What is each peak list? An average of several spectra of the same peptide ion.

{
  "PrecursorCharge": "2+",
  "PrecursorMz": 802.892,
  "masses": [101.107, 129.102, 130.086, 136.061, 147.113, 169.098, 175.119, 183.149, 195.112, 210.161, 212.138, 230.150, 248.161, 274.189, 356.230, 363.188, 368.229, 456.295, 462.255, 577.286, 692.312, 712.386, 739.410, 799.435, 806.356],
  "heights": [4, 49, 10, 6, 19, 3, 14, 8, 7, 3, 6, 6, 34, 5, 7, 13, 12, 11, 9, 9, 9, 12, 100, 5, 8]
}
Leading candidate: KVQTGDGINN[Deamidated]DVDTK
How sure: 0.90
Next best: KVQTGDGIN[Deamidated]NDVDTK [0.05]
Modifications: deamidation on N10
Calculated monoisotopic mass: 1603.7689 Da
Share of listed intensity explained: 50%
Backbone bonds with an ion: 8 of 14
Protein match: Uncharacterized protein YbgS (ybgS, P0AAV6)
Protein positions: 106-120
Species: Escherichia coli
Order not shown by the fragments: K1-Q3, T4-I8
Assigned peaks (first sequence):
  129.102 y1-H2O
  248.161 y2
  147.113 y1
  363.188 y3
  130.086 y1-NH3
  462.255 y4
  577.286 y5
  692.312 y6
  806.356 y7
  356.230 b3
  230.150 y2-H2O
  799.435 b8
  101.107 a1
  210.161 b2-H2O

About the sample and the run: The sample analysed here came from Escherichia coli. Fragmentation mode: HCD.